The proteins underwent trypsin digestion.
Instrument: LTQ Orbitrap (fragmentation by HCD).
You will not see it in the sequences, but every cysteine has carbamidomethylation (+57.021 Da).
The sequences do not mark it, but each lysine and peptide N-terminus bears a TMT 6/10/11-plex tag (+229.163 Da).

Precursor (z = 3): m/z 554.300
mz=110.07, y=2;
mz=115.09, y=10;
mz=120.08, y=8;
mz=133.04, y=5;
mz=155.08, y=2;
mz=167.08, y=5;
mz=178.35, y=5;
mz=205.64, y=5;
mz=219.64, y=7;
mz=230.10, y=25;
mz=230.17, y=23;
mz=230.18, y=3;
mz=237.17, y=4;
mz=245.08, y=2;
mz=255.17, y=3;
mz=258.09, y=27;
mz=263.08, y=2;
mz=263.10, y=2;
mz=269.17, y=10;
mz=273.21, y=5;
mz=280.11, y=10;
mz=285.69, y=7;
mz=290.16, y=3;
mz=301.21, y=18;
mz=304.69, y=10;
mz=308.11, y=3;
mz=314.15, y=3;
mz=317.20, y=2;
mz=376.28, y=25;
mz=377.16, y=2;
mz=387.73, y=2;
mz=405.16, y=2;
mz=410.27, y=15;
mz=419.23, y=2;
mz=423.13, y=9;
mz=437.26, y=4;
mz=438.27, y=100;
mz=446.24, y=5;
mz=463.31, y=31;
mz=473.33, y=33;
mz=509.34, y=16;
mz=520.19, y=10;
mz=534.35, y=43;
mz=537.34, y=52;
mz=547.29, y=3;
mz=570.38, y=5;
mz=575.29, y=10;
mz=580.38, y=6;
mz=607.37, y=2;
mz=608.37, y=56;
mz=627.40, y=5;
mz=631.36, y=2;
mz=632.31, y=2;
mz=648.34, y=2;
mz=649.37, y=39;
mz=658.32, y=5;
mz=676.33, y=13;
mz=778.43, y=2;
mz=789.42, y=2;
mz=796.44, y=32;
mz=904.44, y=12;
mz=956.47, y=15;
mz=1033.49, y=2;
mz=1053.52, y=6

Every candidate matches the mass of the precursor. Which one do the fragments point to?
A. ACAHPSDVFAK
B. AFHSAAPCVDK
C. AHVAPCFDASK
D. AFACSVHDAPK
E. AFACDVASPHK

Choose C, AHVAPCFDASK. b and y ions matched to peaks: 2 for A, 2 for B, 14 for C, 5 for D and 2 for E.

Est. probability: 99%
Peak annotations: b2 438.27; b4 608.37; b3 537.34; y3 534.35; y4 649.37; y5 796.44; y2 463.31; int. PC 258.09; int. PC-CO 230.10; y1 376.28; tag ion 230.17; b1 301.21; a3 509.34; a2 410.27; y6 956.47; int. PCFD 520.19; b3++ 269.17; int. CF-CO 280.11; b4++ 304.69; int. CFD 423.13; imm F 120.08; b2++ 219.64; y7 1053.52; a4 580.38; imm C(cam) 133.04; a1 273.21; int. CF 308.11; imm H 110.07; int. PCF 405.16; y4-H2O 631.36; y5-H2O 778.43; int. FD 263.10